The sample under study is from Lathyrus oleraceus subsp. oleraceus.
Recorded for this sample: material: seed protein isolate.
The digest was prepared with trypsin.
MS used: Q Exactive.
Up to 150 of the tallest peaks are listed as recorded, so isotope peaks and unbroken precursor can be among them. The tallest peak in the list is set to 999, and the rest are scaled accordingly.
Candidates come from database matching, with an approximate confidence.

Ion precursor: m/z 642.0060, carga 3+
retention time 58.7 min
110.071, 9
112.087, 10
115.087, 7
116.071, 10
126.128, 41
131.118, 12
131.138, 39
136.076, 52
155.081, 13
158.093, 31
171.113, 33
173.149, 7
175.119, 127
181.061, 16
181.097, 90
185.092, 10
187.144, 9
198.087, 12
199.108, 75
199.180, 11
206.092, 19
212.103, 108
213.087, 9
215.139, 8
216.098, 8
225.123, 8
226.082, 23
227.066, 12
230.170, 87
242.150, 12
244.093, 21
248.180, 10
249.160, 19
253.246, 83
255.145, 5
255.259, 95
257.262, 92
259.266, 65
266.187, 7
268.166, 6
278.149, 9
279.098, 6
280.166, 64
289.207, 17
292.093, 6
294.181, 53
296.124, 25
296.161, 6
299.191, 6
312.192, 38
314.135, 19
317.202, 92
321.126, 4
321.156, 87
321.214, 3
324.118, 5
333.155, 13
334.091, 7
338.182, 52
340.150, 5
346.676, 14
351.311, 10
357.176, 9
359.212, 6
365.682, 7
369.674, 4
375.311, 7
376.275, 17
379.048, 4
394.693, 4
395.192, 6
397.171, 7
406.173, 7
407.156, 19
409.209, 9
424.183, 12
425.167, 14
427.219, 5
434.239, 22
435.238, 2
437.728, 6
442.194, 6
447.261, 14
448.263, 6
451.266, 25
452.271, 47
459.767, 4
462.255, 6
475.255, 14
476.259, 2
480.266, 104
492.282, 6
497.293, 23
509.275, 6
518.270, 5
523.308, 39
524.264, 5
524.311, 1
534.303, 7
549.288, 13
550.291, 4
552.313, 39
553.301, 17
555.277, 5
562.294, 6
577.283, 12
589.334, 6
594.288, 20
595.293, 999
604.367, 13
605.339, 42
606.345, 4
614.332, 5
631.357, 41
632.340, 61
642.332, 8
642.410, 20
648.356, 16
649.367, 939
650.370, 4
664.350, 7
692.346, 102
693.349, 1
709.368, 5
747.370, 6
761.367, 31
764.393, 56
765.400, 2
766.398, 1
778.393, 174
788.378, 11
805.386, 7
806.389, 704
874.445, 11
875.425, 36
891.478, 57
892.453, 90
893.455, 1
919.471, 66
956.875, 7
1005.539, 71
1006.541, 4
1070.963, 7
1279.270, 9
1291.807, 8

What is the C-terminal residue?
The residue is arginine (R).

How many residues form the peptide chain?
Its length is 14 residues.

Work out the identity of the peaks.
mz,ion
175.119,y1 +R
338.182,y2 +Y
451.266,y3 +I
552.313,y4 +T
649.367,y5 +P
764.393,y6 +D
892.453,y7 +Q
1005.539,y8 +I
317.202,b1 +(+229.16)-S
480.266,b2 +Y
595.293,b3 +D
692.346,b4 +P
806.389,b5 +N
919.471,b6 +I
158.093,y1-NH3
321.156,y2-NH3
434.239,y3-NH3
534.303,y4-H2O
631.357,y5-H2O
632.340,y5-NH3
747.370,y6-NH3
874.445,y7-H2O
875.425,y7-NH3
437.728,y7-H2O²⁺
462.255,b2-H2O
577.283,b3-H2O
788.378,b5-H2O
289.207,a1
452.271,a2
664.350,a4
778.393,a5
891.478,a6
171.113,int(PT-CO)
181.097,int(PT-H2O)
185.092,int(DP-CO)
187.144,int(TI-CO)
199.108,int(PT)
212.103,int(PN)
213.087,int(DP)
215.139,int(TI)
216.098,int(QD-CO)
242.150,int(IQ)
244.093,int(QD)
279.098,int(YD)
294.181,int(PTI-H2O)
296.124,int(DPT-H2O)
312.192,int(PTI)
314.135,int(DPT)
357.176,int(IQD)
427.219,int(DPTI)
442.194,int(QDPT)
475.255,int(PTIY)
112.087,imm(R-NH3)
136.076,imm(Y)
230.170,whole tag
126.128,reporter
131.138,reporter
476.259,int(PTIY) isotope
650.370,y5 isotope
693.349,b4 isotope
765.400,y6 isotope
766.398,y6 2nd isotope
893.455,y7 isotope
1006.541,y8 isotope

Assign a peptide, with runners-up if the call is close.
(+229.16)-SYDPNIIQDPTIYR (0.99)

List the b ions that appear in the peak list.
b1, b2, b3, b4, b5 and b6.

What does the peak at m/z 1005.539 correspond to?
The peak at m/z 1005.539 is the ion y8, which here means the last 8 residues (IQDPTIYR), charge 1+.

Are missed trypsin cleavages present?
No.